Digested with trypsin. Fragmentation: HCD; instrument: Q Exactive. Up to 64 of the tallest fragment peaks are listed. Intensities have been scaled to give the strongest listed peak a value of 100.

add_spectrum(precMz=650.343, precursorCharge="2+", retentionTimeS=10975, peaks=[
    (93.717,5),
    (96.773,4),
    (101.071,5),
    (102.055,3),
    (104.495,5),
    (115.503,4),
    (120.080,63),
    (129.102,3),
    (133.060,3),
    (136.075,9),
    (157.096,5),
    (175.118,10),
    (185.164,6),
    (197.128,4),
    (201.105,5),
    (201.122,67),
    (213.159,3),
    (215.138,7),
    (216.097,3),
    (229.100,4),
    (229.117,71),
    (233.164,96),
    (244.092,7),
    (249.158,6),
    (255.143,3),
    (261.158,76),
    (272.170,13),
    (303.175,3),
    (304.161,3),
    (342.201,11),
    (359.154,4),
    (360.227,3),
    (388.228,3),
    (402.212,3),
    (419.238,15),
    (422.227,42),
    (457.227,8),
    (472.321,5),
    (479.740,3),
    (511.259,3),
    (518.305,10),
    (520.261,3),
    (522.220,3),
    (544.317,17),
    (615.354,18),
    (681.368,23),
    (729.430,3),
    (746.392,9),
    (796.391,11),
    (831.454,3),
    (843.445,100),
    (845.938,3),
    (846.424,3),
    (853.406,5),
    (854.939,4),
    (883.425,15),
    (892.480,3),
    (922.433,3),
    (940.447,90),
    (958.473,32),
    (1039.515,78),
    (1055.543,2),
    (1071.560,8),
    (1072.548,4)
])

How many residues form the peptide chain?
12 residues in total.

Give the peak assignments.
101.071: imm Q, 175.118: y1, 201.122: a2, 229.117: b2, 303.175: y2, 342.201: b3, 422.227: y8^2, 457.227: b4, 479.740: y9^2, 544.317: y5, 615.354: y6, 746.392: y7, 843.445: y8, 958.473: y9, 1071.560: y10

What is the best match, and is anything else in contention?
DLLDPMAGALQR, probability 0.90

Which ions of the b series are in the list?
b2, b3 and b4.

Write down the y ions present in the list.
y1, y2, y5, y6, y7, y8, y9 and y10.